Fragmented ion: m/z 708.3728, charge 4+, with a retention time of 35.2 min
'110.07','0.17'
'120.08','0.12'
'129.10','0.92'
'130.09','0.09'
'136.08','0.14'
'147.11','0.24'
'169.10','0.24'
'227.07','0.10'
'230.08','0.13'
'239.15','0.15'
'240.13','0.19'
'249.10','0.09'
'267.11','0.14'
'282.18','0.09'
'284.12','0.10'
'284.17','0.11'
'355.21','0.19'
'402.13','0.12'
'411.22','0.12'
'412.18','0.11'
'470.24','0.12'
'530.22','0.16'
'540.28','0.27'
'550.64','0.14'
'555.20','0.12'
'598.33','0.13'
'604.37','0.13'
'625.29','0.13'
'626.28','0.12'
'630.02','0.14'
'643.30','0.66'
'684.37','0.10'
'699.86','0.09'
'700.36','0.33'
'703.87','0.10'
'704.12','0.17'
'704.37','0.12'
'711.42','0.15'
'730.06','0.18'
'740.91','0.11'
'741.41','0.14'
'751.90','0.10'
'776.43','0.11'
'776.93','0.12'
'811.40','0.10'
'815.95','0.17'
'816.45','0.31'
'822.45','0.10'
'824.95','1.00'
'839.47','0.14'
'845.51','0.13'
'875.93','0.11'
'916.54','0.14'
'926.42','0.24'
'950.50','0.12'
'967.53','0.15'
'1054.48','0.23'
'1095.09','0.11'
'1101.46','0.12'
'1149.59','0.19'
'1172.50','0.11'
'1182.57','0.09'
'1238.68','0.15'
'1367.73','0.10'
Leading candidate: DNGDKIPADQKPAIESALQQLKDAHK (near certain, 99%)
Monoisotopic mass: 2829.4621 Da | Mass error: +0.0 ppm | Share of listed intensity explained: 75% | Bonds covered: 21 of 25 | Protein: Chaperone protein DnaK (dnaK, A0A2G8I9B2) | Residues whose order the peaks leave open: D1-N2, G3-D4, P7-A8, S16-A17
Identified fragments:
824.95,y15++
129.10,y1-H2O+
643.30,b6+
816.45,y15-NH3++
540.28,int. PADQK
926.42,b9+
169.10,int. PA
147.11,y1+
1054.48,b10+
355.21,y3+
730.06,y20+++
815.95,y15-H2O++
704.12,p-NH3++++
110.07,imm. H
530.22,b5+
967.53,y8+
711.42,y6+
1238.68,y11+
839.47,y7+
741.41,y13++ iso1
598.33,y5+
625.29,b6-H2O+
230.08,b2+
626.28,b6-NH3+
776.93,y14++ iso1
704.37,p-NH3++++ iso1
411.22,int. PAIE
950.50,y8-NH3+
402.13,b4+
470.24,y4+
412.18,int. PADQ
284.17,y2+
740.91,y13++
875.93,b17++
776.43,y14++
703.87,p-H2O++++
684.37,y12++
1367.73,y12+
284.12,int. PAD
811.40,b8+
822.45,y7-NH3+
282.18,int. IPA
130.09,y1-NH3+
1182.57,b11+

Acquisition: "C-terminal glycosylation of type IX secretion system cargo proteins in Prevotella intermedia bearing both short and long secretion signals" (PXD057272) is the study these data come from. Sample from Prevotella intermedia ATCC 25611 = DSM 20706. Proteolytic enzyme: trypsin. Acquisition was done on Orbitrap Fusion Lumos.